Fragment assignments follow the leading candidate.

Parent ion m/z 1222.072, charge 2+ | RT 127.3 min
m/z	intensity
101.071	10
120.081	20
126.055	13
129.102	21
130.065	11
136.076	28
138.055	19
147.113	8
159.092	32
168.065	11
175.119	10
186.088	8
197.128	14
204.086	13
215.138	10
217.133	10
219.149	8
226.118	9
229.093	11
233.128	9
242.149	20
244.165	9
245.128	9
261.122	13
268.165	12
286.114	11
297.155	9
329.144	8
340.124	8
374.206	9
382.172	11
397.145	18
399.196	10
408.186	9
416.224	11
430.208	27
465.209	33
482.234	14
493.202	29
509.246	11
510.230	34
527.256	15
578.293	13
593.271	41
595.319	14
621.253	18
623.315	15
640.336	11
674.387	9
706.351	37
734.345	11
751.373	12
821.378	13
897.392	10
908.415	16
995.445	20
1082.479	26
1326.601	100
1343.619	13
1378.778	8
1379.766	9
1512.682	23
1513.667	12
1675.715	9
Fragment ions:
imm Q	101.071
imm F	120.081
y1-H2O+	129.102
imm Y	136.076
y1+	147.113
imm W	159.092
int. GQ	186.088
int. PF-CO	217.133
int. GGN	229.093
int. QL	242.149
int. PF	245.128
int. GGNG	286.114
b5-NH3+	382.172
b5+	399.196
y3+	430.208
b6-H2O+	509.246
b6-NH3+	510.230
b6+	527.256
y4+	593.271
int. PFSSSD	621.253
b7-NH3+	623.315
b7+	640.336
y5+	706.351
b8-NH3+	751.373
y6+	821.378
y7+	908.415
y8+	995.445
y9+	1082.479
y11+	1326.601
y12+	1512.682
Leading candidate: LGGNGQLQYWPFSSSDLYN(-17.03)WK
ID confidence: 0.75
Runners-up: none in contention

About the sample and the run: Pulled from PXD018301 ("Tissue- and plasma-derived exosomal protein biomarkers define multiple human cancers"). The study's record names Homo sapiens and Mus musculus. The study profiles the proteome of exosomes and exomeres from cancer cell lines, tissue explants, plasma and other bodily fluids to find pan-exosome markers and cancer-specific exosomal protein biomarkers. Sample details: strain: Pan02 (pancreatic cancer cell line); material: exosomes from cell culture supernatant; extract: sequential ultracentrifugation, tryptic digest. For digestion, trypsin was used. The data were collected using HCD fragmentation.